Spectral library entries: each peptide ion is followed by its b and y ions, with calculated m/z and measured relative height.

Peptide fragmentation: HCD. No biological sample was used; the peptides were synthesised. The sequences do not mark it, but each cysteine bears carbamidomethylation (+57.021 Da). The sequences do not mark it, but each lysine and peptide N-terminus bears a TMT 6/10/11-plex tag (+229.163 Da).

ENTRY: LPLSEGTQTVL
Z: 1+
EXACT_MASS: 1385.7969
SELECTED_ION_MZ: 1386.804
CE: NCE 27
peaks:
343.254=54 "b1"
440.307=5 "b2"
553.391=34 "b3"
640.423=23 "b4"
769.466=45 "b5"
826.487=14 "b6"
834.420=3 "y8"
927.535=33 "b7"
1044.557=97 "y10"
1055.593=47 "b8"
1156.641=56 "b9"
1255.710=100 "b10"

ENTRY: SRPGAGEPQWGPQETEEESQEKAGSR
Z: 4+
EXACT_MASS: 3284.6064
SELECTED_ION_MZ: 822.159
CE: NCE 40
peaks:
175.119=21 "y1"
237.155=4 "b2++"
262.151=4 "y2"
314.192=1 "b4++"
317.202=3 "b1"
319.172=12 "y3"
374.237=17 "y5++"
378.222=11 "b6++"
390.210=15 "y4"
438.759=4 "y6++"
442.743=65 "b7++"
473.303=14 "b2"
491.269=41 "b8++"
502.788=4 "y7++"
546.304=28 "y8++"
555.299=100 "b9++"
610.825=21 "y9++"
645.315=6 "y15+++"
648.338=24 "b10++"
675.347=23 "y10++"
676.849=57 "b11++"
698.415=3 "b5"
725.375=5 "b12++"
726.348=3 "y17+++"
739.868=16 "y11++"
747.467=14 "y5"
755.436=7 "b6"
789.405=13 "b13++"
790.392=46 "y12++"
801.386=2 "y19+++"
853.926=10 "b14++"
854.913=34 "y13++"
876.510=7 "y6"
884.479=52 "b7"
904.450=4 "b15++"
918.942=15 "y14++"
967.469=45 "y15++"
968.971=12 "b16++"
981.531=7 "b8"
995.979=57 "y16++"
1004.569=5 "y7"
1033.492=5 "b17++"
1037.839=5 "b25+++"
1089.019=19 "y17++"
1091.601=19 "y8"
1109.590=49 "b9"
1201.575=6 "y19++"
1220.643=10 "y9"
1295.669=6 "b10"
1349.686=10 "y10"
1352.691=15 "b11"
1478.728=7 "y11"
1579.776=8 "y12"
1708.819=3 "y13"
1836.877=4 "y14"

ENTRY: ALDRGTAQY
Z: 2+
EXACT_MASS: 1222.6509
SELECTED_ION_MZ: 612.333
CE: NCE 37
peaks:
182.081=25 "y1"
301.207=39 "b1"
310.140=12 "y2"
343.213=28 "b4++"
371.724=7 "b5++"
381.177=3 "y3"
414.291=25 "b2"
422.248=15 "b6++"
457.766=25 "b7++"
521.796=76 "b8++"
529.318=100 "b3"
539.246=1 "y5"
695.347=69 "y6"
810.374=10 "y7"
843.489=4 "b6"
914.526=10 "b7"
923.458=20 "y8"
1042.584=3 "b8"